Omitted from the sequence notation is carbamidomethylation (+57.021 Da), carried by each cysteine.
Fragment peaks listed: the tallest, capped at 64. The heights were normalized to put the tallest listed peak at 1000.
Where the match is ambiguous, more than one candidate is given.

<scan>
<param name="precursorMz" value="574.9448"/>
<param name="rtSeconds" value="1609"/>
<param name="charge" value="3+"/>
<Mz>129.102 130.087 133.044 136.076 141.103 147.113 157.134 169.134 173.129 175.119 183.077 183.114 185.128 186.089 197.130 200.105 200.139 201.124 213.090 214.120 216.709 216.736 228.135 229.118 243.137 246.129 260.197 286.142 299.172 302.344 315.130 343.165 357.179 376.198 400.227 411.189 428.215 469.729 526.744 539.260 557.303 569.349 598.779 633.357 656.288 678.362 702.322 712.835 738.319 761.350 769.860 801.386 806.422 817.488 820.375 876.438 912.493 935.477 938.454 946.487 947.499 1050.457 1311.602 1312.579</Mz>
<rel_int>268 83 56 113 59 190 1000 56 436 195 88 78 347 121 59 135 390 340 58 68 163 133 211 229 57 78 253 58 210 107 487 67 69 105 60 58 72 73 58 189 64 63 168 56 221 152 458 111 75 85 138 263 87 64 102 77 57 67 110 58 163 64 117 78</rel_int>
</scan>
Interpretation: AINLDGSNHVYYSNR
Assignment confidence: toss-up
Close rivals: AINIDGSNHVYYSNR (toss-up)
The sequence fits with Ile and with Leu.
Observed mass: 1721.813 Da
Identified fragments (best match):
immonium Y: 136.076
a(2): 157.134
y(1): 175.119
b(2): 185.128
int. LDG: 286.142
b(3): 299.172
int. NLD: 343.165
y(3): 376.198
y(7) 2+: 469.729
y(8) 2+: 526.744
y(4): 539.260
y(10) 2+: 598.779
y(11) 2+: 656.288
y(5): 702.322
y(12) 2+: 712.835
y(13)-NH3 2+: 761.350
y(13) 2+: 769.860
y(6): 801.386
y(7): 938.454

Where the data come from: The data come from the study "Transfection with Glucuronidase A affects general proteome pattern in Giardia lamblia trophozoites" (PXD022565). Species sampled: Giardia duodenalis assemblage B. Trophozoite pellets lysed in 8 M urea, reduced, alkylated, acetone precipitated, trypsin digested; 500 ng injected in triplicate on EASY-nLC 1000 C18 60 min gradient, Q Exactive HF, top-15 data-dependent acquisition. Recorded for this sample: strain: WBC6; material: trophozoites; genotype: wild type (untransfected); medium: modified TYI-S-33. The proteins were cleaved with trypsin. Fragmentation was carried out by HCD, with Q Exactive HF as the instrument.